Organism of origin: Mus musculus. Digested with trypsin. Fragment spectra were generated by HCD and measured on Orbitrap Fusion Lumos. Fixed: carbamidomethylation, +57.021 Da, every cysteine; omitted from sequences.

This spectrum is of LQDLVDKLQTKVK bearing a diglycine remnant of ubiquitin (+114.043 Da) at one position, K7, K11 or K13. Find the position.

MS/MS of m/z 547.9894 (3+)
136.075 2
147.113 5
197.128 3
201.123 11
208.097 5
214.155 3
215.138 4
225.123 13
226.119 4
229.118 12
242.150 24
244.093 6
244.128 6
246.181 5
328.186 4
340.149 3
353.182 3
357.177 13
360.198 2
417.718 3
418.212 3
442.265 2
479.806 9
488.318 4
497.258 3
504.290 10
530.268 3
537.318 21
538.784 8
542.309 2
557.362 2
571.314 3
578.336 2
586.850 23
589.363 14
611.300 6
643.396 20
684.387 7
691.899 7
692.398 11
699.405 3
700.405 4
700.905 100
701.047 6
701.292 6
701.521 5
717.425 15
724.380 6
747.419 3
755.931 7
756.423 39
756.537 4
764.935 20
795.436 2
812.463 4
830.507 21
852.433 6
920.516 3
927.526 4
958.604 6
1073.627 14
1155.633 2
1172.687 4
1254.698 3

The modification is on K11: LQDLVDKLQTK(+114.04)VK. Putting the modification on K11 matches y1 at 147.113 and y2 at 246.181; putting it on K13 does not. Supporting ion data: y4 at 589.363, y5 at 717.425 and y6 at 830.507. Fit: K11, not K7.

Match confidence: firm, 98%
Fragment ions:
mz,ion
147.11,y1
201.12,int(DL-CO)
214.16,a2
225.12,b2-NH3
229.12,int(DL)
242.15,b2
244.09,int(QD)
244.13,int(DK)
246.18,y2
328.19,int(DLV)
340.15,b3-NH3
357.18,b3
479.81,y7^2
488.32,y3
537.32,y8^2
542.31,p-NH3^3
578.34,y9-NH3^2
586.85,y9^2
589.36,y4
643.40,y10^2
691.90,y11-H2O^2
692.40,y11-NH3^2
699.41,y5-H2O
700.41,y5-NH3
700.91,y11^2
717.43,y5
755.93,y12-H2O^2
756.42,y12-NH3^2
764.94,y12^2
830.51,y6
958.60,y7
1073.63,y8
1172.69,y9